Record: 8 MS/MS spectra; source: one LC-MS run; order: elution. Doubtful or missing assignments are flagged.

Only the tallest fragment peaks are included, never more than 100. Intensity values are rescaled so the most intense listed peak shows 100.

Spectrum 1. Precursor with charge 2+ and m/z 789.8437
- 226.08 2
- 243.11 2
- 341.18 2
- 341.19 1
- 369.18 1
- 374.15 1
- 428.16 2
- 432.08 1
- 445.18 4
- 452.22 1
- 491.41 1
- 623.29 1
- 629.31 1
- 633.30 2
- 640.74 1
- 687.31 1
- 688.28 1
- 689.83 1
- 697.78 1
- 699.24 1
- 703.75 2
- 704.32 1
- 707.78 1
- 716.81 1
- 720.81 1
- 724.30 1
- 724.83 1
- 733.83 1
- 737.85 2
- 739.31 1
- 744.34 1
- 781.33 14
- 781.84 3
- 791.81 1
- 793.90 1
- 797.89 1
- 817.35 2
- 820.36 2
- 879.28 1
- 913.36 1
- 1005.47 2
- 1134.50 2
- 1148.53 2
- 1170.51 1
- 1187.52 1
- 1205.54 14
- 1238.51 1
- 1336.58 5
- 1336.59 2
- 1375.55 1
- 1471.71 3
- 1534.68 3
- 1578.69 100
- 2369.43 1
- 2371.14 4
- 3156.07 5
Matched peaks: none
Assignment: unassigned

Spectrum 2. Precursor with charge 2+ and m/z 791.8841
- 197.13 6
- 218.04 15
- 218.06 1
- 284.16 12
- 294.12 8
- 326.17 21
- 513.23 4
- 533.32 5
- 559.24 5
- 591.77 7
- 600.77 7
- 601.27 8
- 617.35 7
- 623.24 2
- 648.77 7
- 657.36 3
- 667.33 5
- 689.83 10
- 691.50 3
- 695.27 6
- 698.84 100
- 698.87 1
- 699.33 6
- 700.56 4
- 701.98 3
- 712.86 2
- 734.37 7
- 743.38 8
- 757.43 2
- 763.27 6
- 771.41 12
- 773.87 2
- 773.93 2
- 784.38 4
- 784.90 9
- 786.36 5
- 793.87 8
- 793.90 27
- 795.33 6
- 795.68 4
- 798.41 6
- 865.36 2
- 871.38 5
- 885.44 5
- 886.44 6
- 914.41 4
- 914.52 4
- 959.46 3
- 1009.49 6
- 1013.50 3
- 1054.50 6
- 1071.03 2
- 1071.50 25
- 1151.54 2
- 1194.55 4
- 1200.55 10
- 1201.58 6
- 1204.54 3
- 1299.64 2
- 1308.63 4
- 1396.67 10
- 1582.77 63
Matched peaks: 698.84 = y13^2+, 1582.77 = parent, 1071.50 = y10, 326.17 = internal PVE, 284.16 = b3, 1200.55 = y11, 1396.67 = y13, 689.83 = y13-18^2+, 601.27 = y11^2+ iso1, 591.77 = y11-18^2+, 600.77 = y11^2+, 1054.50 = y10-17, 798.41 = y7, 885.44 = y8, 914.41 = b9, 1299.64 = y12
Assignment: SVPVEGESEH(+57.02)VSAAK
Probability: 60%
Lower-ranked matches: SVPVEGESE(+57.02)HVSAAK [5%]
Localization is not certain.

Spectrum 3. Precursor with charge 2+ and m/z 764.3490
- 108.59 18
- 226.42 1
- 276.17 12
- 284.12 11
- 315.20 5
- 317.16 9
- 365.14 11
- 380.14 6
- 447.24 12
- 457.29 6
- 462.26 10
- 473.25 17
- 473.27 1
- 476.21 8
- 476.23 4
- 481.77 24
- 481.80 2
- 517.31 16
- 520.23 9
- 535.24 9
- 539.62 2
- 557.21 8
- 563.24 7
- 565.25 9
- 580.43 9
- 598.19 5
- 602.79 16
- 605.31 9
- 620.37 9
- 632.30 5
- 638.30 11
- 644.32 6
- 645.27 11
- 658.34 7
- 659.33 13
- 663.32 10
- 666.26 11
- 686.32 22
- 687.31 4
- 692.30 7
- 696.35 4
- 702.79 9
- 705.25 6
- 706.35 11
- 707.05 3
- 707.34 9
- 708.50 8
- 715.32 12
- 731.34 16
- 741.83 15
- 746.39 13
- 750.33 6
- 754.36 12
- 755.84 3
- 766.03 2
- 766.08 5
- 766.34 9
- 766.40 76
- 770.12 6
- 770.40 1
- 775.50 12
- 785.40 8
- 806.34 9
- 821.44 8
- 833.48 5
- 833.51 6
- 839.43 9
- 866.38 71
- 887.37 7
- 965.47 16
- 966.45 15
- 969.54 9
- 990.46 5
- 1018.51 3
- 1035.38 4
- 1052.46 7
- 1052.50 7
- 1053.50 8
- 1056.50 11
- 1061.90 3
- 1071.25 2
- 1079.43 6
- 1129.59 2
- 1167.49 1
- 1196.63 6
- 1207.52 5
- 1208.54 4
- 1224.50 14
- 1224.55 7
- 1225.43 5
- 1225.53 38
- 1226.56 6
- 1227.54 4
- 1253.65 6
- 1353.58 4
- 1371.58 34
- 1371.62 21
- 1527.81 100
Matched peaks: none
Assignment: no confident match

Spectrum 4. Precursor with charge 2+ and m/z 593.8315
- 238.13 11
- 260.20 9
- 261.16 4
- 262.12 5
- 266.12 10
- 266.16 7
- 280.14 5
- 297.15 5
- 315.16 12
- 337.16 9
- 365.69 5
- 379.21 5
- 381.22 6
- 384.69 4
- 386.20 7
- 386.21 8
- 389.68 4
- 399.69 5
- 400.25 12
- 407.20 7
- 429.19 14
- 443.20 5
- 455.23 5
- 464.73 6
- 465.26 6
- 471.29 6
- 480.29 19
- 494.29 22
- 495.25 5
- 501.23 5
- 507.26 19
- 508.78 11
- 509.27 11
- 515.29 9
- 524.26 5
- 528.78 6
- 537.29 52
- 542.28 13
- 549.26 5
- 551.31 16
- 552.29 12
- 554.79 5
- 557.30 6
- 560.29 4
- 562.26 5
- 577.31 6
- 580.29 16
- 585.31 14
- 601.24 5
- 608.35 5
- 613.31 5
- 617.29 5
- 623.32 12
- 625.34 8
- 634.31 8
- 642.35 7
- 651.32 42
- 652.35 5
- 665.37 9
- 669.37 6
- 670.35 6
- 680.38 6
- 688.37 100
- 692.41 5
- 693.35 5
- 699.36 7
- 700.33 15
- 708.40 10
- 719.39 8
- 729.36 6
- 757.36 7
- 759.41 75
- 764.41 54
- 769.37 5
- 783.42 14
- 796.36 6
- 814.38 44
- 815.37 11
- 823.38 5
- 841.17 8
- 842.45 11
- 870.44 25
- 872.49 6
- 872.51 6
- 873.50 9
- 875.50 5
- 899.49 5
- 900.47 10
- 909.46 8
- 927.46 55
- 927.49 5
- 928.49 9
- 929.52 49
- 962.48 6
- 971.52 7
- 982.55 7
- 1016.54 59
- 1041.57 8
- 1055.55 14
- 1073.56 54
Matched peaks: 688.37 = y5, 759.41 = y6, 1016.54 = y9, 927.46 = b9, 764.41 = b8, 1073.56 = y10, 537.29 = y10^2+, 929.52 = y8, 494.29 = y4, 1055.55 = y10-18, 585.31 = parent-17^2+, 315.16 = b4, 238.13 = internal AH(+57.02)-28, 508.78 = y9^2+, 266.12 = internal AH(+57.02), 665.37 = a7, 260.20 = y2, 337.16 = internal AH(+57.02)A, 909.46 = b9-18, 872.49 = y7, 528.78 = y10-17^2+, 465.26 = y8^2+, 693.35 = b7, 297.15 = b4-18, 379.21 = internal LAH(+57.02), 455.23 = b9-18^2+
Assignment: IGSGLAH(+57.02)AYIK
Probability: 90%
Mods: carbamidomethylation on H7 | Precursor error: -1.8 ppm | Backbone bonds with an ion: 9 of 10 | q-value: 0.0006 | Protein match: Leucine-rich repeat-containing protein 23 (Lrrc23, O35125) | Position in protein: 60-70 | Protein's organism: Mus musculus

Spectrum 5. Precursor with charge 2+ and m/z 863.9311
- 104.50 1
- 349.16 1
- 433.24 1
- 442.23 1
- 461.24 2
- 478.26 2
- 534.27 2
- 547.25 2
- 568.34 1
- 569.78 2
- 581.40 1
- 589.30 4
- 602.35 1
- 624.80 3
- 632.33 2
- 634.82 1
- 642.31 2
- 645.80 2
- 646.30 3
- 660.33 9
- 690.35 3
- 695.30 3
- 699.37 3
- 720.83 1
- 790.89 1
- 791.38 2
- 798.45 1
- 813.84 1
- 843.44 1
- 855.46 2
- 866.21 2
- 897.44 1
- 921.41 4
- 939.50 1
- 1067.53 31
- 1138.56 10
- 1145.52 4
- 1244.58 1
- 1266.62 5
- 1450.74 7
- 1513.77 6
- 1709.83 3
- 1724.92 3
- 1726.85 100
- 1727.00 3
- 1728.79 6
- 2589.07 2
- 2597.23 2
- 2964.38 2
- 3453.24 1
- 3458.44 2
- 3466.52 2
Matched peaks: 1726.85 = parent, 1067.53 = y9, 1138.56 = y10, 660.33 = b6, 1450.74 = y13, 1266.62 = y11, 589.30 = b5, 690.35 = y12^2+, 534.27 = y9^2+, 461.24 = b4, 569.78 = y10^2+, 433.24 = a4, 790.89 = b14^2+, 602.35 = y5
Assignment: FEALQAPAC(+57.02)HENLVK
Probability: 99%
Mods: carbamidomethylation on C9 | Precursor error: -1.8 ppm | Backbone bonds with an ion: 7 of 14 | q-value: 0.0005 | Protein match: AP-2 complex subunit alpha-2 (Ap2a2, P17427) | Position in protein: 483-497 | Protein's organism: Mus musculus

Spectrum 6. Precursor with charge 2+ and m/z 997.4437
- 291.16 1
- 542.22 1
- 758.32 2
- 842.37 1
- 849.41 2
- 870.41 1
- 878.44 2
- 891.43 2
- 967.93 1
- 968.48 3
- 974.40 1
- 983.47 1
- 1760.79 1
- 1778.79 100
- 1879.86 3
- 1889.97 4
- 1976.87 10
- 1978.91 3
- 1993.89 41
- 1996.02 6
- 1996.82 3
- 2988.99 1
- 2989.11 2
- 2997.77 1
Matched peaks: 1778.79 = y15, 1993.89 = parent, 1879.86 = y16, 1760.79 = y15-18
Assignment: NTPPTM(+57.02)DTDGSYFLYSK
Probability: 20%
Lower-ranked matches: NTPPTMDTD(+57.02)GSYFLYSK [5%]; NTPPTMD(+57.02)TDGSYFLYSK [5%]
Localization is not certain.

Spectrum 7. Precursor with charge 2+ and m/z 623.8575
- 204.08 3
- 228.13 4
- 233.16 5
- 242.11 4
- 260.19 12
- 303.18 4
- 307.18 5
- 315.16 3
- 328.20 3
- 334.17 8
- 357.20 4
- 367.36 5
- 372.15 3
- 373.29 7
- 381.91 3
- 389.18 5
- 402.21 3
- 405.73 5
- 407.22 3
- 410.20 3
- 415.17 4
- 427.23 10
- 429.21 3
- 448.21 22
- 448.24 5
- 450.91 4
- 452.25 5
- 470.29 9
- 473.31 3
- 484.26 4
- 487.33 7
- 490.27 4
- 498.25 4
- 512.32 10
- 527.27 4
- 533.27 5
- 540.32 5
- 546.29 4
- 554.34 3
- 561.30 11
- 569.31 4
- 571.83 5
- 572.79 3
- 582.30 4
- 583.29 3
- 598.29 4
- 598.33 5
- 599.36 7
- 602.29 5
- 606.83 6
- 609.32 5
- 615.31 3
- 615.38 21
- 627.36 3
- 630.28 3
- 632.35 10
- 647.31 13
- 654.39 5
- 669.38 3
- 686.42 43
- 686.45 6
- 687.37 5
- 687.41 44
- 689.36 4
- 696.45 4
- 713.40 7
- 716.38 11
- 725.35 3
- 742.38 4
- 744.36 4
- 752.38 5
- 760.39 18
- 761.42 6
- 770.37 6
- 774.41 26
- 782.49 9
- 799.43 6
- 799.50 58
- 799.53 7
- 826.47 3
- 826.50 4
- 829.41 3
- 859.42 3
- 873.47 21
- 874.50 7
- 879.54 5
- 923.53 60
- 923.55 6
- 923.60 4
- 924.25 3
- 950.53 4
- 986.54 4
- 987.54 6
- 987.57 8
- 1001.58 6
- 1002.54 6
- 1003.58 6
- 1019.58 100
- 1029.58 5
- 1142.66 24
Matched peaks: none
Assignment: not identified

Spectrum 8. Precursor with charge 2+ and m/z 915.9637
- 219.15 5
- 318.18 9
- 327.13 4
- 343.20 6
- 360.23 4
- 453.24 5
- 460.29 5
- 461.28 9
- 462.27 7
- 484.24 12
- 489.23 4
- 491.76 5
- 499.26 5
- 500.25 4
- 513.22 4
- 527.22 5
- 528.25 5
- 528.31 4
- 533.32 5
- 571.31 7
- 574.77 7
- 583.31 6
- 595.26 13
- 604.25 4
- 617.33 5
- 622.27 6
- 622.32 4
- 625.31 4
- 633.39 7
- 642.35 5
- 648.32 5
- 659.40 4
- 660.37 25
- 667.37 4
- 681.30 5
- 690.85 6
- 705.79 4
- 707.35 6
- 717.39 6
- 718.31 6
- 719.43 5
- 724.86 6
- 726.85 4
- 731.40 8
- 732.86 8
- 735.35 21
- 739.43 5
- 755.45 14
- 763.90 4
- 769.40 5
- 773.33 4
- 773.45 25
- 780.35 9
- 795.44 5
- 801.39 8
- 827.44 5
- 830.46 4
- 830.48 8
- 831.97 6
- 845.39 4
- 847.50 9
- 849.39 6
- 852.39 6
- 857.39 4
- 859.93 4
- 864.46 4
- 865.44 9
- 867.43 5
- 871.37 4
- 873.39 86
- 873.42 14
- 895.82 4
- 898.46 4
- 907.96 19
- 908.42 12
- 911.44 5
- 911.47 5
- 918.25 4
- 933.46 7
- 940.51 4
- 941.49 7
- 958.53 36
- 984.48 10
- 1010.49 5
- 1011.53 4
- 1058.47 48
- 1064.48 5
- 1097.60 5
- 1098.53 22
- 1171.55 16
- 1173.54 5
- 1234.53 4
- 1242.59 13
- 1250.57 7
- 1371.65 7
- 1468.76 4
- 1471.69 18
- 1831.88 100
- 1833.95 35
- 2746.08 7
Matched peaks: 873.39 = y7, 1058.47 = y9, 958.53 = b9, 660.37 = b6, 773.45 = b7, 1471.69 = y13, 1171.55 = y10, 755.45 = b7-18, 1242.59 = y11, 461.28 = b4, 941.49 = b9-17, 343.20 = internal LTQ, 219.15 = a2, 642.35 = b6-18, 360.23 = b3, 940.51 = b9-18
Assignment: VFLTQALGQPSLHC(+57.02)PY
Probability: 90%
Mods: carbamidomethylation on C14 | Precursor error: -0.3 ppm | Backbone bonds with an ion: 6 of 15 | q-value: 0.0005 | Protein match: Integrator complex assembly factor BRAT1 (Brat1, Q8C3R1) | Position in protein: 661-676 | Protein's organism: Mus musculus

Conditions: Sample species: Mus musculus. The study asks how loss of LRRC23, a protein needed to stabilise the sperm axoneme, changes the sperm proteome. Whole sperm from Lrrc23 wild-type and knockout mice were compared by label-free proteomics, one run per genotype. Sperm lysed in 6 M urea, methanol-chloroform precipitation, Rapigest, DTT reduction, iodoacetamide alkylation, in-solution trypsin digestion, C18 tip cleanup; nanoLC C18 18-min gradient on timsTOF Pro, positive mode. Recorded for this sample: material: sperm; genotype: wild type; extract: urea lysate, trypsin digest. Proteins were digested with trypsin. Spectra were acquired on timsTOF Pro.